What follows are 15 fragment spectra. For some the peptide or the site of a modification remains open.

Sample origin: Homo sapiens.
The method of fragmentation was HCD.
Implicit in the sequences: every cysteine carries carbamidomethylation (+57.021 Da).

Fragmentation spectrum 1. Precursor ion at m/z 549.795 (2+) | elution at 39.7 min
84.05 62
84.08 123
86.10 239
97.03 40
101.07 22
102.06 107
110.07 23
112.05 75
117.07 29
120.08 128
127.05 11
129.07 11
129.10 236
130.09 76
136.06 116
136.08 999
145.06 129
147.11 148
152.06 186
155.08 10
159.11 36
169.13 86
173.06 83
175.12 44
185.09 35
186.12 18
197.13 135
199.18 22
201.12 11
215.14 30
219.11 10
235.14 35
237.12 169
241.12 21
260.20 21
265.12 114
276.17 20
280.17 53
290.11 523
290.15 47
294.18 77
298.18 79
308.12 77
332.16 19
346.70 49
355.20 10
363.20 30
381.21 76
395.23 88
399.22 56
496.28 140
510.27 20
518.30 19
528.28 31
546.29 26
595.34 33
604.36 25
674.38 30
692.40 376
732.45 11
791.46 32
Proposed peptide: [Carbamyl]-TYVPVTTFK, firm
Labelled peaks:
84.08 immonium K-NH3
117.07 a(1)
120.08 immonium F
129.10 y(1)-H2O
130.09 y(1)-NH3
136.08 immonium Y
145.06 b(1)
147.11 y(1)
169.13 internal VP-CO
197.13 internal VP
201.12 internal VT
276.17 y(2)-H2O
290.11 b(2)-H2O
294.18 y(2)
298.18 y(5)++
308.12 b(2)
346.70 y(6)++
395.23 y(3)
399.22 internal PVTT
496.28 y(4)
546.29 internal PVTTF
595.34 y(5)
692.40 y(6)
791.46 y(7)

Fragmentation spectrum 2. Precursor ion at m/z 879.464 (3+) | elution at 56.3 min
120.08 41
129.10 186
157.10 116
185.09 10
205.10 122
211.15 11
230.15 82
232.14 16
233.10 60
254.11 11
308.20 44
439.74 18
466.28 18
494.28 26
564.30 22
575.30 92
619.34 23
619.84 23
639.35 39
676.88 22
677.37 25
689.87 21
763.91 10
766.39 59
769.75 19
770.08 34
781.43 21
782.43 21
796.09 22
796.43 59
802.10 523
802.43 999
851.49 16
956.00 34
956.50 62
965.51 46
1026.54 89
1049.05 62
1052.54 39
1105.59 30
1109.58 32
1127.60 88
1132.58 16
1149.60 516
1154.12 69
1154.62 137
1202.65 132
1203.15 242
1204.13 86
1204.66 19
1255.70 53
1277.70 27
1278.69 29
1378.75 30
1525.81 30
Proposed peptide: TMPPLWGSQIFTKPSSPSYTVVGR, firm
Labelled peaks:
120.08 immonium F
205.10 a(2)
232.14 y(2)
233.10 b(2)
308.20 internal PPL
439.74 y(8)++
494.28 internal PPLW
575.30 y(11)++
639.35 y(12)++
677.37 y(6)-NH3
689.87 y(13)++
769.75 y(21)+++
781.43 y(7)
802.10 y(22)+++
802.43 y(22)+++ isotope
956.00 y(18)++
956.50 y(18)++ isotope
965.51 y(9)
1049.05 y(19)++
1052.54 y(10)
1105.59 y(20)++
1132.58 y(11)-NH3
1149.60 y(11)
1154.12 y(21)++
1154.62 y(21)++ isotope
1202.65 y(22)++
1203.15 y(22)++ isotope
1277.70 y(12)
1278.69 y(12) isotope
1378.75 y(13)
1525.81 y(14)

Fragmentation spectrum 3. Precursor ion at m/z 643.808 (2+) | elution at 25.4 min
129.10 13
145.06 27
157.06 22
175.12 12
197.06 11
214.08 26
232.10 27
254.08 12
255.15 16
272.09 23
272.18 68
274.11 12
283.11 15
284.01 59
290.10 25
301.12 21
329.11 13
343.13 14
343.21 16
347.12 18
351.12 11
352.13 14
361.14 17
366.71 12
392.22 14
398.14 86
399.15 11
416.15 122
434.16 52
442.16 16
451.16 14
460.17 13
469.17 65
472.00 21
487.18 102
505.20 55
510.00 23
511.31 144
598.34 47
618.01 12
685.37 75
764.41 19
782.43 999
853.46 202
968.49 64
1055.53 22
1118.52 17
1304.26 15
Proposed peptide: SGSSDAPSSPAAPR, firm
Labelled peaks:
145.06 b(2)
175.12 y(1)
214.08 b(3)-H2O
232.10 b(3)
255.15 y(2)-NH3
272.09 internal SSD-H2O
272.18 y(2)
274.11 internal SDA
290.10 internal SSD
301.12 b(4)-H2O
343.21 y(3)
347.12 internal GSSD
361.14 internal SSDA
416.15 b(5)-H2O
434.16 b(5)
487.18 b(6)-H2O
505.20 b(6)
511.31 y(5)
598.34 y(6)
685.37 y(7)
764.41 y(8)-H2O
782.43 y(8)
853.46 y(9)
968.49 y(10)
1055.53 y(11)

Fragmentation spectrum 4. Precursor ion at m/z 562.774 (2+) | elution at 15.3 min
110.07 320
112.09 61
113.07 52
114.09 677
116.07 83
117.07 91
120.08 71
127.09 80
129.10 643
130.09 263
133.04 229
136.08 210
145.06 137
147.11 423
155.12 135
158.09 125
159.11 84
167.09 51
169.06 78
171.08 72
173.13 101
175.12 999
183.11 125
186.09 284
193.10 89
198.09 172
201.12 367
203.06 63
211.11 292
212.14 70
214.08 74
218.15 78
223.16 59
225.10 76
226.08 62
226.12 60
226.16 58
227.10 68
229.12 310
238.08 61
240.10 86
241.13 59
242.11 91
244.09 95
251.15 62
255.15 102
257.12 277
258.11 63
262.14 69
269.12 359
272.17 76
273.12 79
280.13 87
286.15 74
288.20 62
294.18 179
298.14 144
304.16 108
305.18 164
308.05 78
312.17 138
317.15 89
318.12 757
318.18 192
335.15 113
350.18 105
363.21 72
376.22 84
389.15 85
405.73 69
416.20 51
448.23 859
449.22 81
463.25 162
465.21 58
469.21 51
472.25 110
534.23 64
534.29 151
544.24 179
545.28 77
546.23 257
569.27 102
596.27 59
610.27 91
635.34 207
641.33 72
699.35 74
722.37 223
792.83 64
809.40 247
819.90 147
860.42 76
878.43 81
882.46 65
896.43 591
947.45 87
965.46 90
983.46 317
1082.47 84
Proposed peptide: [Acetyl]-VSSSSTASASAK, firm
Labelled peaks:
114.09 a(1)
129.10 y(1)-H2O
130.09 y(1)-NH3
147.11 y(1)
201.12 a(2)
211.11 b(2)-H2O
218.15 y(2)
229.12 b(2)
298.14 b(3)-H2O
305.18 y(3)
317.15 internal ASAS
376.22 y(4)
463.25 y(5)
534.29 y(6)
635.34 y(7)
722.37 y(8)
809.40 y(9)
878.43 y(10)-H2O
896.43 y(10)
965.46 y(11)-H2O
983.46 y(11)

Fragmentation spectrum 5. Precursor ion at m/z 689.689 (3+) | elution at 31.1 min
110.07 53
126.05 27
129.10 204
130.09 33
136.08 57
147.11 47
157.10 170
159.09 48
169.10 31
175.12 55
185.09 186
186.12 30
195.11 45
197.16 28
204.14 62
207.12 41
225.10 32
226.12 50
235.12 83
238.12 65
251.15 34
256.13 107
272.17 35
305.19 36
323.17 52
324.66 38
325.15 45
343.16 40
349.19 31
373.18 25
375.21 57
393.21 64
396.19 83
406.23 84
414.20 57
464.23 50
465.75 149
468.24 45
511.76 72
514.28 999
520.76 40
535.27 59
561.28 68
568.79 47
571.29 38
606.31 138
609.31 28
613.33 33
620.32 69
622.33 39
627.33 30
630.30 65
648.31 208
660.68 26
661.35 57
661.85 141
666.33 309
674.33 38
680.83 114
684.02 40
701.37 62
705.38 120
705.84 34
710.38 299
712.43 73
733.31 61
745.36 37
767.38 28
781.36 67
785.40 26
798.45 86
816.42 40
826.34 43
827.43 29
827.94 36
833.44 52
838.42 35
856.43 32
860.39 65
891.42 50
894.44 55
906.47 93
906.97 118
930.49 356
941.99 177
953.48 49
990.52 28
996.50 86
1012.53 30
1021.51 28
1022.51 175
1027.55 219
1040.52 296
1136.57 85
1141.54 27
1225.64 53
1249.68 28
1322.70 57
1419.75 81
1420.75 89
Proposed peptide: SPASAPHPPPTPPQVAETTGK, firm
Labelled peaks:
110.07 immonium H
129.10 y(1)-H2O
130.09 y(1)-NH3
147.11 y(1)
157.10 a(2)
169.10 internal PA
185.09 b(2)
186.12 y(2)-H2O
195.11 internal PP
204.14 y(2)
207.12 internal PH-CO
226.12 internal PQ
235.12 internal PH
238.12 b(3)-H2O
256.13 b(3)
305.19 y(3)
323.17 internal PPQ
324.66 b(7)++
325.15 b(4)-H2O
343.16 b(4)
373.18 b(8)++
393.21 internal PPPT
396.19 b(5)-H2O
406.23 y(4)
414.20 b(5)
465.75 y(9)++
511.76 b(11)-H2O++
514.28 y(10)++
520.76 b(11)++
535.27 y(5)
561.28 internal PASAPH
606.31 y(6)
613.33 y(12)++
620.32 a(7)
622.33 internal PPQVAE
627.33 internal PHPPPT
630.30 b(7)-H2O
648.31 b(7)
660.68 y(20)+++
661.85 y(13)++
684.02 p-NH3+++
701.37 y(14)-H2O++
705.38 y(7)
710.38 y(14)++
745.36 b(8)
816.42 y(8)-NH3
827.43 y(16)++
827.94 y(16)++ isotope
833.44 y(8)
906.47 y(18)++
906.97 y(18)++ isotope
930.49 y(9)
941.99 y(19)++
990.52 y(20)++
1012.53 a(11)
1022.51 b(11)-H2O
1027.55 y(10)
1040.52 b(11)
1225.64 y(12)
1322.70 y(13)
1419.75 y(14)
1420.75 y(14) isotope

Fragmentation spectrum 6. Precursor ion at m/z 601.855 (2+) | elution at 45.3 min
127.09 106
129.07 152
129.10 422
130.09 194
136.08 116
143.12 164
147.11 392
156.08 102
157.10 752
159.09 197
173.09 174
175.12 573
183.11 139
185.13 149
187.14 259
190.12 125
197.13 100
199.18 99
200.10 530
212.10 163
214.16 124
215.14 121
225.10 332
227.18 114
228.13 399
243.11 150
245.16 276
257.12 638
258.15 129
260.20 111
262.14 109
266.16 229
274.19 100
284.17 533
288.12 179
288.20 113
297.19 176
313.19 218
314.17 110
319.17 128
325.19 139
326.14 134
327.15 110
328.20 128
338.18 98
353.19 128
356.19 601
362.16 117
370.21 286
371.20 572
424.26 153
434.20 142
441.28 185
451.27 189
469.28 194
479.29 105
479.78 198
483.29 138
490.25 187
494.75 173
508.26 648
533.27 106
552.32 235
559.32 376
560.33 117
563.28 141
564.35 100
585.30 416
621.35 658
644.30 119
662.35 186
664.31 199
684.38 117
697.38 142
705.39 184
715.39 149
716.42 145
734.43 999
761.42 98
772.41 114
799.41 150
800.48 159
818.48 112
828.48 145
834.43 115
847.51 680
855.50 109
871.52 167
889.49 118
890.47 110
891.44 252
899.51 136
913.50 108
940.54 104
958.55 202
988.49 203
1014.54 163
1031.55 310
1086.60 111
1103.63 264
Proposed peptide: VGAQILLHSHK, firm
Labelled peaks:
129.07 internal GA
129.10 a(2)
130.09 y(1)-NH3
147.11 y(1)
157.10 b(2)
199.18 internal IL-CO
200.10 internal AQ
225.10 internal HS
227.18 internal IL
228.13 b(3)
257.12 internal GAQ
266.16 y(2)-H2O
284.17 y(2)
313.19 internal AQI
328.20 a(4)
338.18 b(4)-H2O
353.19 y(3)-H2O
356.19 b(4)
362.16 internal HSH
370.21 internal GAQI
371.20 y(3)
441.28 a(5)
451.27 b(5)-H2O
469.28 b(5)
479.29 y(8)-H2O++
479.78 y(8)-NH3++
490.25 y(4)-H2O
508.26 y(4)
552.32 y(10)++
564.35 b(6)-H2O
621.35 y(5)
716.42 y(6)-H2O
734.43 y(6)
847.51 y(7)
958.55 y(8)-NH3
1086.60 y(10)-NH3
1103.63 y(10)

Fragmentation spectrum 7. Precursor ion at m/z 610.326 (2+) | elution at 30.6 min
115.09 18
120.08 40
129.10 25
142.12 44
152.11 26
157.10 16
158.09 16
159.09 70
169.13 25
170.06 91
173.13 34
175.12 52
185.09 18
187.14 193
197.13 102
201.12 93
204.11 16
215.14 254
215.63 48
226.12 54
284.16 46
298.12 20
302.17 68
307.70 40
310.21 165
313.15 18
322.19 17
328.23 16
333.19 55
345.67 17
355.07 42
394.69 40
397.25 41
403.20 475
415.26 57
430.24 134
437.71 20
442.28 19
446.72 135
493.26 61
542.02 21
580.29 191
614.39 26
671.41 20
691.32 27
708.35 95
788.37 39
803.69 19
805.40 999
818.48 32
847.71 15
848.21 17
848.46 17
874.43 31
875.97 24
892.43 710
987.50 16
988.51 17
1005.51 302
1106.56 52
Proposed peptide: LTISPQSGNFR, firm
Labelled peaks:
120.08 immonium F
157.10 internal SP-CO
158.09 y(1)-NH3
173.13 internal IS-CO
175.12 y(1)
185.09 internal SP
187.14 a(2)
197.13 b(2)-H2O
201.12 internal IS
215.14 b(2)
226.12 internal PQ
284.16 internal TIS-H2O
302.17 internal TIS
310.21 b(3)-H2O
313.15 internal SPQ
322.19 y(2)
328.23 b(3)
345.67 y(6)-H2O++
394.69 y(7)-NH3++
397.25 b(4)-H2O
403.20 y(7)++
415.26 b(4)
437.71 y(8)-H2O++
446.72 y(8)++
493.26 y(4)
580.29 y(5)
691.32 y(6)-NH3
708.35 y(6)
788.37 y(7)-NH3
805.40 y(7)
874.43 y(8)-H2O
892.43 y(8)
987.50 y(9)-H2O
988.51 y(9)-H2O isotope
1005.51 y(9)
1106.56 y(10)

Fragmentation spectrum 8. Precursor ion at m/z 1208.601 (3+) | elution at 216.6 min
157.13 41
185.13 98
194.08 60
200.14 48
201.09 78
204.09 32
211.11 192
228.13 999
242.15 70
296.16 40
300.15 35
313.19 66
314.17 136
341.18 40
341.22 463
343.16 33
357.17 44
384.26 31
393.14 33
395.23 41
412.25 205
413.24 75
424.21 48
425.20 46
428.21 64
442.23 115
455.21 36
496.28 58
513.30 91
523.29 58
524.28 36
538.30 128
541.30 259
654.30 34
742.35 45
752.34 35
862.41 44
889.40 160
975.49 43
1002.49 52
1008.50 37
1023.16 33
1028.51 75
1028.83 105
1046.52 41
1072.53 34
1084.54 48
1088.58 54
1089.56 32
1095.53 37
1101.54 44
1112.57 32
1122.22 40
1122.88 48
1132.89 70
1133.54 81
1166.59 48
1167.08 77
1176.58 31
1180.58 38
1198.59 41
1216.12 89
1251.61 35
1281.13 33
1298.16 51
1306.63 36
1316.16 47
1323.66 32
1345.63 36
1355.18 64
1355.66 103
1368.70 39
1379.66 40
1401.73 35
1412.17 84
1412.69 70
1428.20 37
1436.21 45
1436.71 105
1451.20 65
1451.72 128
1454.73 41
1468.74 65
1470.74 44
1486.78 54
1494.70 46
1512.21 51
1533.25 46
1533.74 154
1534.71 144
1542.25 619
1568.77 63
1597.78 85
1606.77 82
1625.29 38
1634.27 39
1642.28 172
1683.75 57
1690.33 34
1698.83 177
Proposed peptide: VQLAEPDLEQAAHLIQALSNHEDVIHVYDNIE, good
Labelled peaks:
157.13 internal LA-CO
185.13 internal LA
200.14 a(2)
201.09 internal AE
211.11 b(2)-NH3
228.13 b(2)
242.15 internal QL
296.16 internal LAE-H2O
313.19 internal QLA
314.17 internal LAE
341.22 b(3)
343.16 internal DNI
357.17 y(3)-H2O
384.26 a(4)
393.14 internal YDN
395.23 b(4)-NH3
412.25 b(4)
442.23 internal QLAE
455.21 internal EPDL
513.30 a(5)
523.29 b(5)-H2O
541.30 b(5)
752.34 y(6)
889.40 y(7)
1002.49 y(8)
1101.54 y(9)
1132.89 y(30)+++
1176.58 b(11)-H2O
1306.63 y(23)-NH3++
1345.63 y(11)
1379.66 y(24)++
1428.20 b(26)-NH3++
1436.21 y(25)++
1436.71 b(26)++
1533.25 y(27)-H2O++
1533.74 y(27)-NH3++
1542.25 y(27)++
1597.78 y(28)-H2O++
1606.77 y(28)++
1625.29 b(29)++
1642.28 y(29)++
1683.75 y(14)
1690.33 y(30)-NH3++
1698.83 y(30)++

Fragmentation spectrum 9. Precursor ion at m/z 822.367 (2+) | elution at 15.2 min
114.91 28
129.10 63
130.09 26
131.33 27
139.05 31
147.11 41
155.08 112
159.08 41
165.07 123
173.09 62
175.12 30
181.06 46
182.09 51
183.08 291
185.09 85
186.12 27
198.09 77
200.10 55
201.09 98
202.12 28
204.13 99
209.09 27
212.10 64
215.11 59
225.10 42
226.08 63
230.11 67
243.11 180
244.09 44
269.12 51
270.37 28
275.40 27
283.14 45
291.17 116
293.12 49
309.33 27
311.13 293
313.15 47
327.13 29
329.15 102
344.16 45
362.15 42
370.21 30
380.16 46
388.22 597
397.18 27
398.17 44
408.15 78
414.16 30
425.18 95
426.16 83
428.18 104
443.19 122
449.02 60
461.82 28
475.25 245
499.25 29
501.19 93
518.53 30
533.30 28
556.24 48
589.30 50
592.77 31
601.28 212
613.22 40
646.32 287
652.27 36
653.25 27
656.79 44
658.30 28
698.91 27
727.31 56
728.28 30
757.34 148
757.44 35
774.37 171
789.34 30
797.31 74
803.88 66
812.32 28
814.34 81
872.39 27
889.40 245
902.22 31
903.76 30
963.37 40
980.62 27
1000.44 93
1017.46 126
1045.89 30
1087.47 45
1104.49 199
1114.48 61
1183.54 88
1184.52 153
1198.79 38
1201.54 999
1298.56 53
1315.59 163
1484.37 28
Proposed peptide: [Acetyl]-GTQNPSQDQGNSPSGK, firm
Labelled peaks:
129.10 y(1)-H2O
130.09 y(1)-NH3
147.11 y(1)
173.09 a(2)
183.08 b(2)-H2O
185.09 internal PS
186.12 y(2)-H2O
201.09 b(2)
202.12 internal TQ-CO
204.13 y(2)
212.10 internal NP
215.11 internal QN-CO
230.11 internal TQ
243.11 internal QN
244.09 internal QD
291.17 y(3)
311.13 b(3)-H2O
313.15 internal PSQ
329.15 b(3)
344.16 internal TQN
370.21 y(4)-H2O
388.22 y(4)
425.18 b(4)-H2O
426.16 b(4)-NH3
428.18 internal PSQD
443.19 b(4)
475.25 y(5)
556.24 internal PSQDQ
589.30 y(6)
601.28 y(12)++
646.32 y(7)
658.30 y(13)++
757.34 y(8)-NH3
774.37 y(8)
889.40 y(9)
1000.44 y(10)-NH3
1017.46 y(10)
1087.47 y(11)-NH3
1104.49 y(11)
1183.54 y(12)-H2O
1184.52 y(12)-NH3
1201.54 y(12)
1298.56 y(13)-NH3
1315.59 y(13)

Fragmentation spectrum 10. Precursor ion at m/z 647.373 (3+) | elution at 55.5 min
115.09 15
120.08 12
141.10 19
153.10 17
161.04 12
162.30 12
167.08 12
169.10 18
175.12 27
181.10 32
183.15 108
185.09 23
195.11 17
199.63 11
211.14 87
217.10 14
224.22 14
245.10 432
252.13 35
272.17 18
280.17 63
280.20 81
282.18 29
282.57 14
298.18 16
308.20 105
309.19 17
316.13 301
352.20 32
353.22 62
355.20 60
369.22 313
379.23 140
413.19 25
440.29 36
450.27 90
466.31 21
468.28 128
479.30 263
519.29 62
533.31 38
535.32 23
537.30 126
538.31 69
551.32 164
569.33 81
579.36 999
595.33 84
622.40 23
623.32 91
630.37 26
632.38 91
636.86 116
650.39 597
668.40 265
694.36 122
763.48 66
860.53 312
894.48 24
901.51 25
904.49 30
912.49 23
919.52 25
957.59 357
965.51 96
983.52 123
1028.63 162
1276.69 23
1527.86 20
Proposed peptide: PSLGLTVPM[Oxidation]APPLAPLPPR, firm
Labelled peaks:
141.10 internal AP-CO
167.08 b(2)-H2O
169.10 internal AP
175.12 y(1)
183.15 internal PL-CO
185.09 b(2)
195.11 internal PP
211.14 internal PL
217.10 internal PM[Oxidation]-CO
245.10 internal PM[Oxidation]
272.17 y(2)
280.17 b(3)-H2O
282.18 internal PLA
298.18 b(3)
308.20 internal PPL
316.13 internal PM[Oxidation]A
352.20 y(3)-NH3
355.20 b(4)
369.22 y(3)
379.23 internal APPL
413.19 internal PM[Oxidation]AP
440.29 a(5)
450.27 b(5)-H2O
468.28 b(5)
479.30 y(9)++
551.32 b(6)-H2O
569.33 b(6)
579.36 y(5)
623.32 internal PM[Oxidation]APPL
636.86 y(12)++
650.39 y(6)
668.40 b(7)
763.48 y(7)
860.53 y(8)
894.48 b(9)-H2O
912.49 b(9)
919.52 b(10)-CH4SO
957.59 y(9)
965.51 b(10)-H2O
983.52 b(10)
1028.63 y(10)

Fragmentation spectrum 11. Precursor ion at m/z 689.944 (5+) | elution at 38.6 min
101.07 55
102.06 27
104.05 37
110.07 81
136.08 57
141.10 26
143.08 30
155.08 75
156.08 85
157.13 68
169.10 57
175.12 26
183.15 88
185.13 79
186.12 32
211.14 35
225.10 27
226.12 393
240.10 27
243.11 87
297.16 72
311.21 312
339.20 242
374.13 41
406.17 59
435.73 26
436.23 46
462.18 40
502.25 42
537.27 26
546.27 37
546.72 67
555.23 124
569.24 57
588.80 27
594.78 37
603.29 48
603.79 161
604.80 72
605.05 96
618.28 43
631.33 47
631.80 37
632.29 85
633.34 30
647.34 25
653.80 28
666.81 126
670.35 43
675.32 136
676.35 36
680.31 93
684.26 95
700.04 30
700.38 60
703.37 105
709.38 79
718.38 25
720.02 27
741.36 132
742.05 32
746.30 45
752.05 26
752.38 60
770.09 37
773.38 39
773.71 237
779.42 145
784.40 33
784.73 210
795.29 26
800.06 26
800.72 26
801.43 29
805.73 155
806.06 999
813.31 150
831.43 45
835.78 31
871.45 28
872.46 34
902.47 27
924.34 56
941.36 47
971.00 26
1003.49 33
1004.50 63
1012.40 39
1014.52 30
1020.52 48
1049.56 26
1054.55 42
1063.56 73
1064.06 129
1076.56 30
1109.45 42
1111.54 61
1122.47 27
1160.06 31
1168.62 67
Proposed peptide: LALEQQ[Deamidated]QWLHAHHPLHSVPLPAQEDYYSH, speculative; or LALEQQQ[Deamidated]WLHAHHPLHSVPLPAQEDYYSH, speculative; or LALEQ[Deamidated]QQWLHAHHPLHSVPLPAQEDYYSH, speculative; or LALEQQQWLHAHHPLHSVPLPAQEDYYSH with an M+1 precursor, speculative
Labelled peaks under the best match:
101.07 immonium Q
102.06 immonium E
110.07 immonium H
136.08 immonium Y
156.08 y(1)
157.13 a(2)
185.13 b(2)
225.10 y(2)-H2O
243.11 y(2)
297.16 internal PAQ
406.17 y(3)
462.18 y(7)-H2O++
546.72 y(9)-NH3++
555.23 y(9)++
569.24 y(4)
684.26 y(5)
742.05 b(19)+++
795.29 y(6)-H2O
813.31 y(6)
835.78 b(22)+++
902.47 b(15)++
924.34 y(7)-NH3
941.36 y(7)
971.00 b(16)++
1012.40 y(8)
1014.52 b(17)++
1064.06 b(18)++
1109.45 y(9)
1111.54 y(28)+++

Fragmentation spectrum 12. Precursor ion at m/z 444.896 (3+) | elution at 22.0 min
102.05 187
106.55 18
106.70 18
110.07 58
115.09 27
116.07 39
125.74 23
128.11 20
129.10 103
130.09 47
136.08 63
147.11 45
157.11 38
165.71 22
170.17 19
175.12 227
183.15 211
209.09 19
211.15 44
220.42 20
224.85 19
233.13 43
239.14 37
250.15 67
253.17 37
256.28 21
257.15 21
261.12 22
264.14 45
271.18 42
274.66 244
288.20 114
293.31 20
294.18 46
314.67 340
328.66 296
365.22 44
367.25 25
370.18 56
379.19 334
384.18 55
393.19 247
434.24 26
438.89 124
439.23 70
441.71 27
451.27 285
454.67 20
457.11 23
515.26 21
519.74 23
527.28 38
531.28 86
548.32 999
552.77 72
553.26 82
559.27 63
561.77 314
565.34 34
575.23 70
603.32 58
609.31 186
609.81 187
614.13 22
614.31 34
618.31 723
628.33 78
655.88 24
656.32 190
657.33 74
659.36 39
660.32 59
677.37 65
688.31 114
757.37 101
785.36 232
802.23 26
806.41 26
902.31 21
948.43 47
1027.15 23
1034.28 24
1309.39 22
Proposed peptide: PIRCEEPYLR, firm
Labelled peaks:
102.05 immonium E
136.08 immonium Y
157.11 y(1)-H2O
175.12 y(1)
183.15 a(2)
211.15 b(2)
233.13 internal PY-CO
261.12 internal PY
264.14 b(4)++
271.18 y(2)-NH3
274.66 y(4)++
288.20 y(2)
328.66 b(5)++
367.25 b(3)
384.18 b(6)-H2O++
393.19 b(6)++
434.24 y(3)-NH3
438.89 p-H2O+++
441.71 b(7)++
451.27 y(3)
527.28 b(4)
548.32 y(4)
552.77 y(8)-H2O++
553.26 y(8)-NH3++
561.77 y(8)++
609.31 y(9)-H2O++
609.81 y(9)-NH3++
618.31 y(9)++
628.33 a(5)
656.32 b(5)
659.36 y(5)-H2O
660.32 y(5)-NH3
677.37 y(5)
757.37 a(6)
785.36 b(6)
806.41 y(6)
948.43 y(7)-H2O

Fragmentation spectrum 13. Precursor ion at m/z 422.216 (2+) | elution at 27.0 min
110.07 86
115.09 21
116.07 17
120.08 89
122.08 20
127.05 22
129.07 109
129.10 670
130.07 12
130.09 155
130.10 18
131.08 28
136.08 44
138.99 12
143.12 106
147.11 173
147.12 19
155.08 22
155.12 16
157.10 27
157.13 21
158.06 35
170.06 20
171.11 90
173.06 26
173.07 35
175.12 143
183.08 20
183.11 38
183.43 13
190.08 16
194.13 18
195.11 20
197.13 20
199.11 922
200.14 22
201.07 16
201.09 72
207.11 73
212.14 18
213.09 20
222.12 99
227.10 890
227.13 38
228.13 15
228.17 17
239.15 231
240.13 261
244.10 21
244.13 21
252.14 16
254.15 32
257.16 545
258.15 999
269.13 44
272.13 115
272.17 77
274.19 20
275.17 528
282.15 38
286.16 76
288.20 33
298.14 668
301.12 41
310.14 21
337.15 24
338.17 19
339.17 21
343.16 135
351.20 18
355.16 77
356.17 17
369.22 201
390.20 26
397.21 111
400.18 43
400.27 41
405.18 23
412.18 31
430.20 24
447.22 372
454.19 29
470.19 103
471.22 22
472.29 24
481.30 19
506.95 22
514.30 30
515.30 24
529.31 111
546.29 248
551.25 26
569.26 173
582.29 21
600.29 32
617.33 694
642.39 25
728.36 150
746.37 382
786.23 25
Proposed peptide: PEAVGDQK, firm
Labelled peaks:
129.10 y(1)-H2O
130.09 y(1)-NH3
143.12 internal AV-CO
147.11 y(1)
157.10 internal VG
171.11 internal AV
173.06 internal GD
183.08 internal EA-H2O
199.11 a(2)
201.09 internal EA
227.10 b(2)
244.10 internal DQ
257.16 y(2)-H2O
258.15 y(2)-NH3
272.13 internal VGD
275.17 y(2)
298.14 b(3)
301.12 internal GDQ
343.16 internal AVGD
369.22 a(4)
390.20 y(3)
397.21 b(4)
400.18 internal VGDQ
430.20 y(4)-NH3
447.22 y(4)
546.29 y(5)
551.25 b(6)-H2O
569.26 b(6)
617.33 y(6)
728.36 y(7)-H2O
746.37 y(7)

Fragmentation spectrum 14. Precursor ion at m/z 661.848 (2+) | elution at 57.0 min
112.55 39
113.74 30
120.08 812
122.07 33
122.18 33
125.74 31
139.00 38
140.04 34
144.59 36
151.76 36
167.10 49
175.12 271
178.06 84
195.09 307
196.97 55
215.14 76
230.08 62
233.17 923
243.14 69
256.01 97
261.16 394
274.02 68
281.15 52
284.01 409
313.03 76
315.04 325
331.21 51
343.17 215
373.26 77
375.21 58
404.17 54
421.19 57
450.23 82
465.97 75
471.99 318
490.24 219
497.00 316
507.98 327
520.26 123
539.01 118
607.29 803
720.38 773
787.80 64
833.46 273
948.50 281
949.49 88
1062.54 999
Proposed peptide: FLNDLLSVMDR, firm
Labelled peaks:
120.08 immonium F
175.12 y(1)
230.08 internal ND
233.17 a(2)
261.16 b(2)
343.17 internal LND
375.21 b(3)
421.19 y(3)
490.24 b(4)
520.26 y(4)
607.29 y(5)
720.38 y(6)
833.46 y(7)
948.50 y(8)
1062.54 y(9)

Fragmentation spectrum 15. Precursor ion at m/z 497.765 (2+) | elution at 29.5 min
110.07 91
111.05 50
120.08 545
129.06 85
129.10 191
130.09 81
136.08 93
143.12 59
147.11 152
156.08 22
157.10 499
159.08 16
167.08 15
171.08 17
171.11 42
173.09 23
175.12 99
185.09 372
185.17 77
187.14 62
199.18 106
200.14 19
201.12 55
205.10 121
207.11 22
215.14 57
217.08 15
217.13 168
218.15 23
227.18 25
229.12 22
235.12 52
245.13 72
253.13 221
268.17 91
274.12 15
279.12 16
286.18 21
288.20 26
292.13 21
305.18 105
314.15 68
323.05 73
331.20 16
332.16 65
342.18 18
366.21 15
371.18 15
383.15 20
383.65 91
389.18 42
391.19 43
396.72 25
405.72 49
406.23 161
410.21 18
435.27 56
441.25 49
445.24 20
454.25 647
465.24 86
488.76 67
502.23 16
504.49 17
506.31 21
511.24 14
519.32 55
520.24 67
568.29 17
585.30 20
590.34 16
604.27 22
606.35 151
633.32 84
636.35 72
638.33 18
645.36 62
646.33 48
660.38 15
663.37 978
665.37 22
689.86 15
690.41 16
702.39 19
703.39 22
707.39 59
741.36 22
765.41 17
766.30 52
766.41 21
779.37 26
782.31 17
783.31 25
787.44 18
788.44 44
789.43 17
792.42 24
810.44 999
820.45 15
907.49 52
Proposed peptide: SPFGSITSAK, firm
Labelled peaks:
120.08 immonium F
129.10 y(1)-H2O
130.09 y(1)-NH3
147.11 y(1)
157.10 a(2)
159.08 internal SA
167.08 b(2)-H2O
185.09 b(2)
187.14 internal IT-CO
200.14 y(2)-H2O
201.12 y(2)-NH3
205.10 internal FG
215.14 internal IT
217.13 internal PF-CO
218.15 y(2)
245.13 internal PF
274.12 internal FGS-H2O
292.13 internal FGS
305.18 y(3)
314.15 b(3)-H2O
332.16 b(3)
389.18 b(4)
396.72 y(8)-H2O++
405.72 y(8)++
406.23 y(4)
445.24 y(9)-H2O++
454.25 y(9)++
488.76 p-H2O++
519.32 y(5)
606.35 y(6)
645.36 y(7)-H2O
663.37 y(7)
792.42 y(8)-H2O
810.44 y(8)
907.49 y(9)